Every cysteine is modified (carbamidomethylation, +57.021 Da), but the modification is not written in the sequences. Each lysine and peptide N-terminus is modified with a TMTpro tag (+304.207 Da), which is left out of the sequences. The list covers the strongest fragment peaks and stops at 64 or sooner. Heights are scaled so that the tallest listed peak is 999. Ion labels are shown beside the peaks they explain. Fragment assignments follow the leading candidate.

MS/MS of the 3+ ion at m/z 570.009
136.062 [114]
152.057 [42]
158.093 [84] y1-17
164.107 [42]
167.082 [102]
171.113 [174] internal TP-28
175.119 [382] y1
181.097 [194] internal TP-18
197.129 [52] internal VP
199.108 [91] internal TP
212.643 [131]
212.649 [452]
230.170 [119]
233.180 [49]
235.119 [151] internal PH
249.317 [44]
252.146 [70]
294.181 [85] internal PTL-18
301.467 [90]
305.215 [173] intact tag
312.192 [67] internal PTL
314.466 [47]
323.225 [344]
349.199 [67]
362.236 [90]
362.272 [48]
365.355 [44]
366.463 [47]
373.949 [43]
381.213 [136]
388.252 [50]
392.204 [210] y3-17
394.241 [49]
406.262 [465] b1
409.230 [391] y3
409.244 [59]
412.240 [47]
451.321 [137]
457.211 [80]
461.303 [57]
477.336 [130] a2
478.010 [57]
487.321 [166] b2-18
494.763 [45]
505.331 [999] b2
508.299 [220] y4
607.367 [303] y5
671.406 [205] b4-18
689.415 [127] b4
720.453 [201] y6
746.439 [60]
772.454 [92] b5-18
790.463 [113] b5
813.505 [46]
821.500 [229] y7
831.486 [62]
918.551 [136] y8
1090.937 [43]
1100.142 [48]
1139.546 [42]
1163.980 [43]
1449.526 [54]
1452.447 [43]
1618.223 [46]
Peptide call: TVPSTPTLVVPHR
How sure: 99%
Modified residues: only the fixed ones | Calculated mass: 1707.0004 Da | From protein: Nucleoprotein TPR (Tpr, F6ZDS4) | Protein positions: 2201-2213 | Protein's organism: Mus musculus | Residues whose order the peaks leave open: P3-S4, P11-H12

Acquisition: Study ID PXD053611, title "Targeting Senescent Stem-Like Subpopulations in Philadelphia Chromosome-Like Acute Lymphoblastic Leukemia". Derived from Mus musculus. Proteolysis: trypsin. Fragmentation: HCD; instrument: Q Exactive HF.